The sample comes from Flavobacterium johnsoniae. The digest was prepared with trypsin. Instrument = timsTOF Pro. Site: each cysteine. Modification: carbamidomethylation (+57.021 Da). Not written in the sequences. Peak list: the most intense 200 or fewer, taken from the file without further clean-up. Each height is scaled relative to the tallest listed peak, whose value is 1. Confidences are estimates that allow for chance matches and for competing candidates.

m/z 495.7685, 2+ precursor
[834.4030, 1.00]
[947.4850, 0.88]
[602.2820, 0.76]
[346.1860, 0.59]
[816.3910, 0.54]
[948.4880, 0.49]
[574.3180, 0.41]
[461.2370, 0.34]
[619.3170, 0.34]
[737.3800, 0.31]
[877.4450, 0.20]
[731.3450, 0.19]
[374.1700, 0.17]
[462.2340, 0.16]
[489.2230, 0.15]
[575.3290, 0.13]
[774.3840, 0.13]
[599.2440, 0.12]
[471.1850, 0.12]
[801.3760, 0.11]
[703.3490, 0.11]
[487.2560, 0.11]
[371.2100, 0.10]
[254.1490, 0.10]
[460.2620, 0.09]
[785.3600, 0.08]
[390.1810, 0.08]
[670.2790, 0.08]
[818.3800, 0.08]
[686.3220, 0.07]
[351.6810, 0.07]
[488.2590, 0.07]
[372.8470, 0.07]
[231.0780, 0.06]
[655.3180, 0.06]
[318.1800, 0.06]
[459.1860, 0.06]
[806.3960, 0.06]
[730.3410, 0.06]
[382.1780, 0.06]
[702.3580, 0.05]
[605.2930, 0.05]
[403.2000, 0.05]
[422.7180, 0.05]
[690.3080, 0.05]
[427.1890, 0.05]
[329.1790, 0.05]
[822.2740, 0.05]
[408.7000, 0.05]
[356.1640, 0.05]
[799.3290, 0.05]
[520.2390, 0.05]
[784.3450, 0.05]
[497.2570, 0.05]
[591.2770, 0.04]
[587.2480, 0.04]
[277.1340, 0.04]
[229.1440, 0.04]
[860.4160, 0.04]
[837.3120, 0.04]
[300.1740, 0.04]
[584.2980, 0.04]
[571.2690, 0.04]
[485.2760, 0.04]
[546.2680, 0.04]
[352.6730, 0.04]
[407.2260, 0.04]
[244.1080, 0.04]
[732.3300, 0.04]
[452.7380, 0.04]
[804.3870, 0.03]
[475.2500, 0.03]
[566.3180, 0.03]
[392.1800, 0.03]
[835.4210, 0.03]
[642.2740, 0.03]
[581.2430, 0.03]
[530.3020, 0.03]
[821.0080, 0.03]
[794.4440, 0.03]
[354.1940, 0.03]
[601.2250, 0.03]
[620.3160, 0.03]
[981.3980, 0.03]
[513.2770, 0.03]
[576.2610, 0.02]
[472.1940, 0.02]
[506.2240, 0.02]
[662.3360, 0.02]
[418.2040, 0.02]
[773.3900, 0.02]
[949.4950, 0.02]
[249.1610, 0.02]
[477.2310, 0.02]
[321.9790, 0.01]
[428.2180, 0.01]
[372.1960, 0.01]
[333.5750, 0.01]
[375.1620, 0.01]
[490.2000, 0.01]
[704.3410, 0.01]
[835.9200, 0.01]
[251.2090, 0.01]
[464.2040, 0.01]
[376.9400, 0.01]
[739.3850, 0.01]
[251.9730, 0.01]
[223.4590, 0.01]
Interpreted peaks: 461.2370 [y4], 574.3180 [y5 +I], 737.3800 [y6 +Y], 806.3960 [y7 +S[Dehydrated]], 877.4450 [y8 +A], 254.1490 [b3 +LAS[Dehydrated]], 530.3020 [b5 +YI], 773.3900 [b7 +DQ], 329.1790 [y3-NH3], 860.4160 [y8-NH3], 487.2560 [precursor-NH3²⁺]
Matches:
* LAS[Dehydrated]YIDQAK | probable
Modified residues: dehydration on S3
Intensity explained: 16%
Backbone bonds with an ion: 6 of 8
Neutral mass: 989.522 Da
Order taken from the database: D6-Q7, A8-K9